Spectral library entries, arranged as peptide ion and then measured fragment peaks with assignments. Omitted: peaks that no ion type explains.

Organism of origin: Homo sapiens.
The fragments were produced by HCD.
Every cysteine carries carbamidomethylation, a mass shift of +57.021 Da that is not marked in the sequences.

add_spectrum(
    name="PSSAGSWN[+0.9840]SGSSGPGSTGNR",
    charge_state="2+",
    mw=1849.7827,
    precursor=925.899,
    peak_list=[(157.097, 11, "a2"), (167.081, 12, "b2-H2O"), (175.119, 15, "y1"), (185.091, 9, "b2"), (254.113, 30, "b3-H2O"), (272.123, 11, "b3"), (325.150, 11, "b4-H2O"), (343.160, 12, "b4"), (346.182, 11, "y3"), (430.202, 7, "y4-NH3"), (447.228, 9, "y4"), (487.212, 12, "b6"), (655.279, 10, "b7-H2O"), (688.333, 28, "y7"), (745.352, 33, "y8"), (788.305, 13, "b8"), (832.387, 27, "y9"), (916.885, 11, "prec-H2O++"), (917.383, 32, "prec-NH3++"), (976.436, 38, "y11"), (1063.476, 71, "y12"), (1178.504, 100, "y13"), (1364.559, 39, "y14"), (1451.604, 15, "y15"), (1508.616, 33, "y16")]
)
Reliability: 99%

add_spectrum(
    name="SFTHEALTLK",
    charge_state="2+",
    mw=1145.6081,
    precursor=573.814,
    peak_list=[(110.072, 29, "imm(H)"), (120.081, 22, "imm(F)"), (129.103, 52, "y1-H2O"), (130.087, 33, "y1-NH3"), (147.113, 47, "y1"), (201.089, 4, "int. EA"), (207.113, 100, "a2"), (211.120, 5, "int. TH-CO"), (235.109, 20, "b2"), (239.115, 34, "int. TH"), (242.187, 5, "y2-H2O"), (260.197, 22, "y2"), (267.110, 9, "int. HE"), (286.176, 5, "int. ALT"), (338.146, 6, "int. HEA"), (361.244, 10, "y3"), (368.160, 10, "int. THE"), (406.240, 6, "y7++"), (451.231, 7, "int. HEAL"), (473.217, 6, "b4"), (474.334, 6, "y4"), (545.367, 25, "y5"), (602.260, 10, "b5"), (673.295, 7, "b6"), (674.409, 41, "y6"), (811.470, 20, "y7"), (869.422, 21, "b8-H2O"), (912.512, 17, "y8")]
)
Reliability: 99%

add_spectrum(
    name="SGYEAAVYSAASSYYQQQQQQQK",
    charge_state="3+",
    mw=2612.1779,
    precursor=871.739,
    peak_list=[(129.103, 5, "y1-H2O"), (130.087, 4, "y1-NH3"), (136.077, 100, "imm(Y)"), (147.114, 6, "y1"), (230.113, 4, "int. SAA"), (251.104, 4, "int. YS"), (257.126, 15, "int. QQ"), (257.162, 6, "y2-H2O"), (258.147, 5, "y2-NH3"), (275.172, 5, "y2"), (292.131, 7, "int. YQ"), (293.114, 7, "int. YE"), (308.125, 17, "b3"), (364.153, 6, "int. YEA"), (385.224, 5, "y3-H2O"), (386.204, 17, "y3-NH3"), (403.233, 6, "y3"), (409.173, 4, "a4"), (419.156, 4, "b4-H2O"), (437.169, 15, "b4"), (480.212, 6, "a5"), (490.194, 13, "b5-H2O"), (508.208, 11, "b5"), (514.265, 21, "y4-NH3"), (531.294, 22, "y4"), (551.254, 4, "a6"), (561.236, 17, "b6-H2O"), (579.244, 36, "b6"), (603.801, 4, "y9++"), (642.325, 16, "y5-NH3"), (659.353, 24, "y5"), (678.310, 23, "b7"), (770.381, 15, "y6-NH3"), (787.412, 23, "y6"), (799.379, 4, "y13-NH3++"), (841.371, 4, "b8"), (898.444, 21, "y7-NH3"), (915.473, 32, "y7"), (981.445, 5, "b10-H2O"), (1026.498, 22, "y8-NH3"), (1043.530, 34, "y8"), (1189.566, 14, "y9-NH3"), (1206.590, 31, "y9"), (1369.657, 5, "y10"), (1543.734, 5, "y12")]
)
Reliability: 99%